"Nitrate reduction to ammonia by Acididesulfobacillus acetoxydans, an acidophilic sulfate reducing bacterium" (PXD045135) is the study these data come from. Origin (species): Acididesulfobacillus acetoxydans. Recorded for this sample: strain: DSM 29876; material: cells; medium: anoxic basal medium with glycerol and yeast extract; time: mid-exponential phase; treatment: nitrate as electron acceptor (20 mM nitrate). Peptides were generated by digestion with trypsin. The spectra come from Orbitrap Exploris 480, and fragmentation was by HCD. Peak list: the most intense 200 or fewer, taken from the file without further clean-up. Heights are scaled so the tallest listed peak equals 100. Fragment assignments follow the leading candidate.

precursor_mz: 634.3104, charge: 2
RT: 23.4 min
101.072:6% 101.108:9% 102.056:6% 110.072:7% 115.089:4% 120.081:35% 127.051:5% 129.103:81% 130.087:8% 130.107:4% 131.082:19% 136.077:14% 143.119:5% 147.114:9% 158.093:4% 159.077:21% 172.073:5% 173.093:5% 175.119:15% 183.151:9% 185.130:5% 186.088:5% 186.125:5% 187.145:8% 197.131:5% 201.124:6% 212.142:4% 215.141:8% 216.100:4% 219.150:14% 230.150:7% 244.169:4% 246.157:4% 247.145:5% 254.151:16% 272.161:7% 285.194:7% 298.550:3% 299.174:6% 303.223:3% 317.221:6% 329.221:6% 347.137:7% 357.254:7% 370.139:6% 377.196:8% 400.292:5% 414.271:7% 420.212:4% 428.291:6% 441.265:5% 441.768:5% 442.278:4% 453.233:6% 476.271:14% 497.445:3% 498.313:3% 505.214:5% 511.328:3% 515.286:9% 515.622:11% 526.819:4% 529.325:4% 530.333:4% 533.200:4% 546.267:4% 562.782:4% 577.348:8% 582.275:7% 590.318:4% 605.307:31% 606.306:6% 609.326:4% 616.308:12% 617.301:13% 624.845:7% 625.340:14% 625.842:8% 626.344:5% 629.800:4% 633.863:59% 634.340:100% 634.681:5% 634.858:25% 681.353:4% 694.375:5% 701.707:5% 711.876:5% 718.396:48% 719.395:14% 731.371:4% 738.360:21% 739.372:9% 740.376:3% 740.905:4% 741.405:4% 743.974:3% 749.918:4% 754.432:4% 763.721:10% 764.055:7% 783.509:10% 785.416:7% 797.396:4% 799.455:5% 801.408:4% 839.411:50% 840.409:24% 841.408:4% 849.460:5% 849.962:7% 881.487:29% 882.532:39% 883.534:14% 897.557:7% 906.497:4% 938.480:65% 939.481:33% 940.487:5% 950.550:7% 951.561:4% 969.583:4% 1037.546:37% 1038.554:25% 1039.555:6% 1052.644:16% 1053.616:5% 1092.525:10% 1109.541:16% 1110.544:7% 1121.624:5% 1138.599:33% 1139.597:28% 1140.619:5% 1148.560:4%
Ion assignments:
y1+: 175.119
y2+: 246.157
y3+: 377.196
y4+: 476.271
y5+: 605.307
y6+: 718.396
y8+: 938.480
y10+: 1109.541
b2+: 159.077
b3+: 216.100
y1-NH3+: 158.093
y10-NH3+: 1092.525
y10-H2O++: 546.267
y11-NH3++: 582.275
b5-NH3+: 370.139
b6-NH3+: 533.200
a2+: 131.082
immonium E: 102.056
immonium Y: 136.077
y5+ M+1: 606.306
y6+ M+1: 719.395
y8+ M+1: 939.481
y8+ M+2: 940.487
y10+ M+1: 1110.544
Likeliest peptide: SAGNGYLEVMAR
Est. probability: 99%
PTMs: none; Calculated mass: 1266.6027 Da; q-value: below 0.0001; Order not shown by the fragments: S1-A2, G5-Y6
Probably co-isolated: KTVVTGVEMFR [z=2] - b2+ 230.150, b3+ 329.221, b4+ 428.291, y3+ 453.233, y6+ 738.360, y7+ 839.411, y9+ 1037.546, y10+ 1138.599